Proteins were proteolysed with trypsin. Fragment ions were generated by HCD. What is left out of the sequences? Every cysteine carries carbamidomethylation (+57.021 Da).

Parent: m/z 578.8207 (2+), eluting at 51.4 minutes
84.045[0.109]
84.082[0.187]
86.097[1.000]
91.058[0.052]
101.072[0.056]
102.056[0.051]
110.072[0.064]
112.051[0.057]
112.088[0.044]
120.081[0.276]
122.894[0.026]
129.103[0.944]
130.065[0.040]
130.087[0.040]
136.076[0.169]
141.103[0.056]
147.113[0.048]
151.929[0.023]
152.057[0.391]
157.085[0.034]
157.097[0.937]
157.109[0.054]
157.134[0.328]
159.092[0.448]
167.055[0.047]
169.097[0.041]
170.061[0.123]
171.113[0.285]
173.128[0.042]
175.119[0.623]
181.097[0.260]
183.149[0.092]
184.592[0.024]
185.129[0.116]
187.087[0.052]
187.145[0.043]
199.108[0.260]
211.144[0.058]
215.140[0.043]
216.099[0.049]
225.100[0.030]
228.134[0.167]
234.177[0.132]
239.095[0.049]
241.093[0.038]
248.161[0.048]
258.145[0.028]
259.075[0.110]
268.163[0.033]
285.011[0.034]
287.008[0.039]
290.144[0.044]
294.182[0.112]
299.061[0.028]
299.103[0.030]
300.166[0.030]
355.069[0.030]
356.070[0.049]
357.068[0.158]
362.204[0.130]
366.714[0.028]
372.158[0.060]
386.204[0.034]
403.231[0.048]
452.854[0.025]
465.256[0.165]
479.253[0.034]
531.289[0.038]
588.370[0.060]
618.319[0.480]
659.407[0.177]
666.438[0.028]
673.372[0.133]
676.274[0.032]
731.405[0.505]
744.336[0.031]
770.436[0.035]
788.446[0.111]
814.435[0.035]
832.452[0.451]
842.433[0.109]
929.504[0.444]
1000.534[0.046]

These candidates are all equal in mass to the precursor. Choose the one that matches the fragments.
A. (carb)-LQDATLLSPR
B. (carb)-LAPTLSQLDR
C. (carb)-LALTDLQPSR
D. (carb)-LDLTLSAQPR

Answer: B
A count of matched b and y ions gives 3 for A, 12 for B, 6 for C and 3 for D.

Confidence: 99%
Fragment matches:
mz,ion
86.097,imm(L/I)
129.103,a1
157.097,b1
175.119,y1
731.405,y6
618.319,y5
832.452,y7
929.504,y8
171.113,int. PT-CO
199.108,int. PT
181.097,int. PT-H2O
228.134,b2
465.256,y8++
84.045,imm(Q-NH3)
101.072,imm(Q)
141.103,int. AP-CO
157.109,y1-H2O
216.099,int. SQ
403.231,y3
1000.534,y9
112.088,imm(R-NH3)
290.144,y2
187.145,int. TL-CO
215.140,int. TL
169.097,int. AP
531.289,y4
814.435,y7-H2O
386.204,y3-NH3